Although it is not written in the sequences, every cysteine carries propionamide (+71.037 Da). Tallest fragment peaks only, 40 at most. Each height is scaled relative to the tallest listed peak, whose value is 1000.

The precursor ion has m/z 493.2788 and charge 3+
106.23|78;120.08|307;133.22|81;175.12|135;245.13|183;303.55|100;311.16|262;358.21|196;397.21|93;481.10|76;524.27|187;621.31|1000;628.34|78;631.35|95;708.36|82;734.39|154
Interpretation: VSSLPFLLPYWR [90%]
Modified residues: none | Elemental formula: C74H108N16O16 | Explained intensity: 81% | Cleavages seen: 5 of 11 | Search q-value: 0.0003 | Protein match: Isoamyl acetate-hydrolyzing esterase 1 homolog (IAH1, Q3SZ16) | Protein positions: 221-232 | Protein's organism: Bos taurus | Precursor neutral mass: 1476.815 Da | Residues the ladder does not order: V1-F6, Y10-W11
Ion assignments: y1 +R (175.12), y3 +YW (524.27), y4 +P (621.31), y4++ (311.16), y5 +L (734.39), b6 (631.35), internal PF (245.13), internal LPF (358.21), imm. F (120.08)

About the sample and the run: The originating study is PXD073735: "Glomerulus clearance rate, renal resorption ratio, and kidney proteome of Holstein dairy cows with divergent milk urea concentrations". The biological source of the sample is Bos taurus. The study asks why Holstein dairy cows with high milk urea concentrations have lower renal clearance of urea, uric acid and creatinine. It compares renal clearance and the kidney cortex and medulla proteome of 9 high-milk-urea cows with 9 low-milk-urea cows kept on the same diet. Conditions of this sample: strain: German Holstein; material: kidney cortex and medulla; medium: total mixed ration, 15% crude protein. Protein digestion was performed with trypsin. Acquisition instrument: Q Exactive HF.